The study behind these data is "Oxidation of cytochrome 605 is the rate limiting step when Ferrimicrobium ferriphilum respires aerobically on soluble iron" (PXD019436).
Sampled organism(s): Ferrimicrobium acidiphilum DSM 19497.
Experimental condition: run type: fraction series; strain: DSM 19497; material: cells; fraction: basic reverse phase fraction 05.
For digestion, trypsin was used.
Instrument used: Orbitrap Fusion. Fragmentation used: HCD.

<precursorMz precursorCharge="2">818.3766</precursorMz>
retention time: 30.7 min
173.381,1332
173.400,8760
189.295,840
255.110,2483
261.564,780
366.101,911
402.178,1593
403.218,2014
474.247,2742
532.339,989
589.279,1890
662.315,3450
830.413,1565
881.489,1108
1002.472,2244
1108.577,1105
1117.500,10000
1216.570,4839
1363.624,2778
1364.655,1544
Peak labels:
b3-H2O 255.110
b4-H2O 402.178
y3 403.218
y4 474.247
y5 589.279
y7 830.413
y9 1002.472
y10 1117.500
y11 1216.570
y12 1363.624
Top candidate: NGTFVN(deam)GDQIDAPMR, 0.99
Elemental formula: C68H106N20O25S
Calculated mass: 1634.7359 Da
Error: +1.7 ppm
Bonds covered: 8 of 14
From protein: FHA domain-containing protein FhaB (fhaB, A0A0D8FWB4)
Residues: 129-143
Protein's organism: Ferrimicrobium acidiphilum
Observed mass: 1634.739 Da
Stretches of unproven order: N1-T3, G7-D8, Q9-I10, P13-R15